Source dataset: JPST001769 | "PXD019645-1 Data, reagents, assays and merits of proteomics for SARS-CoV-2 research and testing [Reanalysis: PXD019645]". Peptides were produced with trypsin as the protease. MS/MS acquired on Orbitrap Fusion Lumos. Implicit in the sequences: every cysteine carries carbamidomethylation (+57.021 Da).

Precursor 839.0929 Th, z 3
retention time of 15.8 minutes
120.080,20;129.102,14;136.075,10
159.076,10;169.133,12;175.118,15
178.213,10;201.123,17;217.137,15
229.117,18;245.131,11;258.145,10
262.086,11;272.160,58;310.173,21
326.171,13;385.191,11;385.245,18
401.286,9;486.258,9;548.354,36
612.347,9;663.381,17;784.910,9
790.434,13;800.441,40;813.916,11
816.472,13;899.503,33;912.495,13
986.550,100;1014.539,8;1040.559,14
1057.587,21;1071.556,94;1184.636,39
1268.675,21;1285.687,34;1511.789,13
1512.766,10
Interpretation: TGILMLNM(+15.99)GGPETLGDVHDFLLR
Match confidence: 65%
Other possibilities: TGILM(+15.99)LNMGGPETLGDVHDFLLR (prob. 35%)
The site of the modification is ambiguous.
Fragment ions for the leading candidate: 120.080 imm F, 159.076 b2, 175.118 y1, 217.137 int LM-CO, 245.131 int LM, 262.086 int NM(+15.99), 272.160 b3, 385.245 b4, 401.286 y3, 548.354 y4, 663.381 y5, 784.910 y14++, 800.441 y6, 899.503 y7, 1014.539 y8, 1071.556 y9, 1184.636 y10, 1285.687 y11, 1511.789 y13